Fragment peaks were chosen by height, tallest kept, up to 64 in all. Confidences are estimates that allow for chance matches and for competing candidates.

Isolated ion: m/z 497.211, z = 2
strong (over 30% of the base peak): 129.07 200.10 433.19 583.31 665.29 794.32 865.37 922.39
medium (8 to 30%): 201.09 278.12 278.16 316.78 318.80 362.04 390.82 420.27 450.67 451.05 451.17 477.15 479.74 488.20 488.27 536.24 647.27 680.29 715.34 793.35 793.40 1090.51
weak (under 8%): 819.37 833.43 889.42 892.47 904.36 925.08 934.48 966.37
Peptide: AGAEEEEMK, 99%
PTMs: none
Monoisotopic mass: 992.4121 Da
Bonds covered: 6 of 8
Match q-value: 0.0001
Species: Actinidia chinensis
Order taken from the database: M8-K9
Annotated peaks: b2 (129.07), b3 (200.10), int. AE (201.09), y2 (278.16), y7++ (433.19), precursor-H2O++ (488.20), y4 (536.24), y5-H2O (647.27), y5 (665.29), y6 (794.32), y7 (865.37), y8-H2O (904.36), y8 (922.39)

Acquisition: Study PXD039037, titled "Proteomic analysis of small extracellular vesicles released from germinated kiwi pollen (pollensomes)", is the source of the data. The sample was prepared from Actinidia chinensis. Digest: trypsin. Instrument for these spectra: TripleTOF 6600.